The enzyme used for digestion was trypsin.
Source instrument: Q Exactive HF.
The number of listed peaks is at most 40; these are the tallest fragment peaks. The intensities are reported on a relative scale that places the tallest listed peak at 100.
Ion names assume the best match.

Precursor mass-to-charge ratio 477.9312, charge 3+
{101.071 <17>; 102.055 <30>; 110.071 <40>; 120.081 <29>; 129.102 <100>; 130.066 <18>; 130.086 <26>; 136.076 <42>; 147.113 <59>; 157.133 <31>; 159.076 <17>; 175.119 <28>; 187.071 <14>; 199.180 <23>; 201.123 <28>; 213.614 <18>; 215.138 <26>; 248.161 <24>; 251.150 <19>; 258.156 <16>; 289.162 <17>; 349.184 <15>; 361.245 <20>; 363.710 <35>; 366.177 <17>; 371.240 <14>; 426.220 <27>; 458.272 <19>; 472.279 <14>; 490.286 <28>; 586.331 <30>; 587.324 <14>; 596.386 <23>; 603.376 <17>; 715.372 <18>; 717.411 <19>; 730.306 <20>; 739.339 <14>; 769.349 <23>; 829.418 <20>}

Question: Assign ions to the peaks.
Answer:
| m/z | ion |
|---|---|
| 147.113 | y1+ +K |
| 248.161 | y2+ +T |
| 361.245 | y3+ +L |
| 490.286 | y4+ +E |
| 603.376 | y5+ +I |
| 717.411 | y6+ +N |
| 258.156 | b2+ +TR |
| 371.240 | b3+ +L |
| 458.272 | b4+ +S |
| 586.331 | b5+ +Q |
| 715.372 | b6+ +E |
| 829.418 | b7+ +N |
| 129.102 | y1-H2O+ |
| 130.086 | y1-NH3+ |
| 472.279 | y4-H2O+ |
| 349.184 | b6-H2O++ |
| 101.071 | Imm-Q |
| 102.055 | Imm-E |

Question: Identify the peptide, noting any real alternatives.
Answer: {"TRLSQENIELTK": "very high, 99%"}

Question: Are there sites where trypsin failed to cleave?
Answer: Count: 1. Location: after R2.